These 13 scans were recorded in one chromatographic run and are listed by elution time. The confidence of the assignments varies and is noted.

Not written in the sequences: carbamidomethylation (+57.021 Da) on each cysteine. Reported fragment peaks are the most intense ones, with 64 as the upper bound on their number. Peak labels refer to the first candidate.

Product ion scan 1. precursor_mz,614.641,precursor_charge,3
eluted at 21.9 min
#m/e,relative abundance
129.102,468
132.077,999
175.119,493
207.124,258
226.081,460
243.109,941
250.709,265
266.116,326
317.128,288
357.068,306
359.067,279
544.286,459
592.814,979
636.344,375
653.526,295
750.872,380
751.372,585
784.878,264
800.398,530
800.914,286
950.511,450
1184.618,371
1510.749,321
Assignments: 175.119 y1, 636.344 y5, 950.511 y8, 544.286 y9^2, 1184.618 y10, 592.814 y10^2, 750.872 y13^2, 800.398 y14^2, 243.109 b2, 226.081 b2-17, 317.128 internal AMN, 751.372 y13^2 13C
Hits: {"NQVAMNPHNTVFDAKR": 0.90}
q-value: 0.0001
Protein's organism: Aspergillus brasiliensis
Order not shown by the fragments: N1-Q2, A4-N6, N9-V11, F12-K15

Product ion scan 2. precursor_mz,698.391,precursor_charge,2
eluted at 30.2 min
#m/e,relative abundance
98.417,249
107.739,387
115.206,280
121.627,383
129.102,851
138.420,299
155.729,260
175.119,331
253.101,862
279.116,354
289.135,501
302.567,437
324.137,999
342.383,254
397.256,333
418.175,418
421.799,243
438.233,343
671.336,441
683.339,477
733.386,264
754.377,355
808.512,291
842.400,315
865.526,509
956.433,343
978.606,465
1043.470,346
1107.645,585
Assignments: 397.256 y3, 808.512 y7, 865.526 y8, 978.606 y9, 1107.645 y10, 289.135 b2, 418.175 b3, 129.102 y1-18
Hits: {"CKELGINALHIK": 0.90}
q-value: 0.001
Protein's organism: Aspergillus brasiliensis
Order not shown by the fragments: C1-K2, I6-L9, H10-K12

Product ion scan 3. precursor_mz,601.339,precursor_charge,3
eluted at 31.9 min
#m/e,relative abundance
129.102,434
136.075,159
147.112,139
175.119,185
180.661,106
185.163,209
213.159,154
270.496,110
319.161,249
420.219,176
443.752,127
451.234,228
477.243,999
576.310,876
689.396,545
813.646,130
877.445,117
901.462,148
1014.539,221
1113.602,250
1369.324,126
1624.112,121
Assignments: 175.119 y1, 420.219 y4, 477.243 y5, 576.310 y6, 689.396 y7, 901.462 b8, 451.234 b8^2, 1014.539 b9, 1113.602 b10, 185.163 internal IV-28, 213.159 internal IV
Hits: {"VKKSEVDDIVLVGGSTR": 0.90}
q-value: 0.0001
Protein's organism: Aspergillus brasiliensis
Order not shown by the fragments: V1-D8, G14-T16

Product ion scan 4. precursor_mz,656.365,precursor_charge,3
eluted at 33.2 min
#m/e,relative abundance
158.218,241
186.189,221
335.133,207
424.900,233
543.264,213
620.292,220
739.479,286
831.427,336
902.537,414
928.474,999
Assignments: 831.427 y7, 928.474 y8, 739.479 b7, 902.537 b8
Hits: {"TRVIVVAYHPSNNELVR": 0.90}
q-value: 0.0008
Protein's organism: Aspergillus brasiliensis
Order not shown by the fragments: T1-A7, S11-R17

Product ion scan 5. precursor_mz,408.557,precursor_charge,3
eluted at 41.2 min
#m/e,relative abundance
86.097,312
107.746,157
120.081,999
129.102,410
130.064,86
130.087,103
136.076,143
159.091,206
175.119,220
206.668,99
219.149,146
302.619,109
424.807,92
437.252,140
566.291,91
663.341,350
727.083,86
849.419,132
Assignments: 175.119 y1, 437.252 y3, 566.291 y4, 663.341 y5, 849.419 y6, 219.149 a2, 120.081 F immonium, 136.076 Y immonium, 159.091 W immonium
Hits: {"FVKWPEYVR": 0.99}
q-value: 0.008
Protein's organism: Aspergillus brasiliensis
Order not shown by the fragments: F1-K3, Y7-V8

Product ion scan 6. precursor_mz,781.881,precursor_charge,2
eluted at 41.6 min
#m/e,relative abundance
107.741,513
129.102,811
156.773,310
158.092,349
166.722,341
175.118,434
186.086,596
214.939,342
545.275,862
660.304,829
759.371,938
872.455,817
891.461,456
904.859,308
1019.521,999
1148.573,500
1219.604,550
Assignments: 175.118 y1, 545.275 y4, 660.304 y5, 759.371 y6, 872.455 y7, 1019.521 y8, 1148.573 y9, 1219.604 y10, 186.086 b2, 158.092 a2
Hits: {"NAGTAEFLVDQQNR": 0.99}
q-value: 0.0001
Protein's organism: Aspergillus brasiliensis
Order not shown by the fragments: N1-A2, G3-T4, Q11-N13

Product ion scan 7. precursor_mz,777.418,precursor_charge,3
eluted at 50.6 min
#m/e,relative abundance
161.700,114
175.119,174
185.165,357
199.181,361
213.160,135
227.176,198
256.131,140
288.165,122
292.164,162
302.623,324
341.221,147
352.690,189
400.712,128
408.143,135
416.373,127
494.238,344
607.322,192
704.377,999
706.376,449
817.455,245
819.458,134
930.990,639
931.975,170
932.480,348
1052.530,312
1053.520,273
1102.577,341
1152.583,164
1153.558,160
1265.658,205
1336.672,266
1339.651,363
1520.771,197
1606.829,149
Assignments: 175.119 y1, 817.455 y7, 932.480 y8, 1102.577 y10, 1265.658 y11, 1336.672 y12, 930.990 y18^2, 1052.530 y20^2, 227.176 b2, 341.221 b3, 400.712 y7-17^2, 199.181 a2
Hits: {"IINEPTAAAIAYGLDKKAEGER": 0.90}
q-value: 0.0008
Protein's organism: Aspergillus brasiliensis
Order not shown by the fragments: P5-I10, G13-L14, K16-E21

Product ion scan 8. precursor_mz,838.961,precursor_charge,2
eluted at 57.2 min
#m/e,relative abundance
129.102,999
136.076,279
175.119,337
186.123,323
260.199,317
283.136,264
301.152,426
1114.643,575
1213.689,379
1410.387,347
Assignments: 260.199 y2, 1114.643 y10, 1213.689 y11, 186.123 b2, 301.152 b3, 129.102 y1-18, 283.136 b3-18, 136.076 Y immonium
Hits: {"GKDYVVEDGDILLIK": 0.90}
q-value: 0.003
Protein's organism: Aspergillus brasiliensis
Order not shown by the fragments: G1-K2, V6-L13, I14-K15

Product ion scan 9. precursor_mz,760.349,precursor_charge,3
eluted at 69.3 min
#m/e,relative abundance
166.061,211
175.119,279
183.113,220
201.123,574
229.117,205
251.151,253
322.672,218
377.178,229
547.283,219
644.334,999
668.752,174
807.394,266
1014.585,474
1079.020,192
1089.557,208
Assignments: 175.119 y1, 377.178 y3, 547.283 y5, 644.334 y6, 322.672 y6^2, 807.394 y7, 229.117 b2, 201.123 a2
Hits: {"DLYGNIVM[Oxidation]SGGTTM[Oxidation]YPGISDR": 0.90}
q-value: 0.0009
Protein's organism: Aspergillus brasiliensis
Order not shown by the fragments: D1-L2, Y3-M14, G17-I18, S19-D20

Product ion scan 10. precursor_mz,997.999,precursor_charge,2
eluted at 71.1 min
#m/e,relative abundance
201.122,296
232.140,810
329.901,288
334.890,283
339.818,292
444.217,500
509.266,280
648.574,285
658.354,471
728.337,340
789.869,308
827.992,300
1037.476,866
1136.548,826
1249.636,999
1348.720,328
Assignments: 232.140 y2, 444.217 y4, 658.354 y6, 1037.476 y9, 1136.548 y10, 1249.636 y11, 1348.720 y12, 201.122 b2, 728.337 b7-18
Hits: {"LSEDTTVLVESYTLPDGR": 0.90}
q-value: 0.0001
Protein's organism: Aspergillus brasiliensis
Order not shown by the fragments: L1-S2, E3-T6, E10-Y12, T13-L14, P15-D16, G17-R18

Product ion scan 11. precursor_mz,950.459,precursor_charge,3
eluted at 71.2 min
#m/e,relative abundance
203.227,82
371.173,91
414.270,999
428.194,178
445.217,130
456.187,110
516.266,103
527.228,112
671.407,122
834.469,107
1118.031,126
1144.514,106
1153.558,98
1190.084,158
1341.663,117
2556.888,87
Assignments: 414.270 y4, 671.407 y7, 834.469 y8, 1118.031 y21^2, 1153.558 y22^2, 456.187 b5-17, 527.228 b6-17
Hits: {"GPNGFAAGVAAQHSQDYSAWYGSIPGLK": 0.60, "none of these": 0.40}

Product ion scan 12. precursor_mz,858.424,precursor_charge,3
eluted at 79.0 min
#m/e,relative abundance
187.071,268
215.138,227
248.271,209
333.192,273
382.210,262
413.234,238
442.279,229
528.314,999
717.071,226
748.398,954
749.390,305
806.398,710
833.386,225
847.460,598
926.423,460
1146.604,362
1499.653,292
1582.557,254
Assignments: 528.314 y5, 748.398 y7, 847.460 y8, 1146.604 y11, 926.423 b9, 187.071 internal GE, 382.210 internal PGQV
Hits: {"AKGDNDPLDVCEIGELVGYPGQVK": 0.60, "none of these": 0.40}

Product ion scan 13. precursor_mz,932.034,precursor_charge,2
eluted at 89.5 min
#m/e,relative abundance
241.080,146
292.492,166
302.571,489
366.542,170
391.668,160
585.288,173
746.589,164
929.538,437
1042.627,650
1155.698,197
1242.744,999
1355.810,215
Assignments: 929.538 y8, 1042.627 y9, 1155.698 y10, 1242.744 y11, 1355.810 y12
Hits: {"TATFSISILQVIDTVVR": 0.90}
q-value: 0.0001
Protein's organism: Aspergillus brasiliensis
Order not shown by the fragments: T1-S5, Q10-R17

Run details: This one is from Aspergillus brasiliensis CBS 101740. The protease here was trypsin. The instrument used was Q Exactive HF.